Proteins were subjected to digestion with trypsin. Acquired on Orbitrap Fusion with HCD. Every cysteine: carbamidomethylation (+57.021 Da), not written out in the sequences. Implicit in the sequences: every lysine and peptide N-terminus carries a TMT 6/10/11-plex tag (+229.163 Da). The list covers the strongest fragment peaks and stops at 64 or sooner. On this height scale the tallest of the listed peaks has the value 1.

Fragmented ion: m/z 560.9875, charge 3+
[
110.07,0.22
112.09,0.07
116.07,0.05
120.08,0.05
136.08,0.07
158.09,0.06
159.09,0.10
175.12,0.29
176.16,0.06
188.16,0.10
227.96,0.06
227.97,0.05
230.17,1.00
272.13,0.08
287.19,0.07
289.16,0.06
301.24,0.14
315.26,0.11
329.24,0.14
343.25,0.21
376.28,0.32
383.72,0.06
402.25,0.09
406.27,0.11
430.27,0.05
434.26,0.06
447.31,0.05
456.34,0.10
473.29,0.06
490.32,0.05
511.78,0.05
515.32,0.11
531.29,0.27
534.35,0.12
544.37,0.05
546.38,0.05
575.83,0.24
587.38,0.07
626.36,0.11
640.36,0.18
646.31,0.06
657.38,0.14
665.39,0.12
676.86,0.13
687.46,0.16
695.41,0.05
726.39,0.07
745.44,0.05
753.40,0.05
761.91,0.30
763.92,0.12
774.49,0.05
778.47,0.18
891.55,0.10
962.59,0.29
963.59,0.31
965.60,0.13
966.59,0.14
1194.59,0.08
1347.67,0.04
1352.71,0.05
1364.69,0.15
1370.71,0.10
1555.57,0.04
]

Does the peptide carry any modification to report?
Modifications to report: none.

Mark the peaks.
112.09 (imm(R-NH3)); 136.08 (imm(Y)); 158.09 (y1-NH3); 159.09 (imm(W)); 175.12 (y1); 230.17 (whole tag); 272.13 (y2-NH3); 289.16 (y2); 301.24 (a1); 329.24 (b1); 402.25 (y3); 515.32 (b2); 531.29 (y4); 575.83 (b5++); 640.36 (b6++); 646.31 (y5); 676.86 (y8++); 1352.71 (y8)

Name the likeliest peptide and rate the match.
VWYKDELNR [99%]

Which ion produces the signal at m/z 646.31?
You are looking at y5 at m/z 646.31, which corresponds to the last 5 residues (DELNR), charge 1+.

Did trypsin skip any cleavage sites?
The sequence shows 1: after K4.

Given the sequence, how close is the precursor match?
m/z (calc) = 560.9873; error = +0.3 ppm.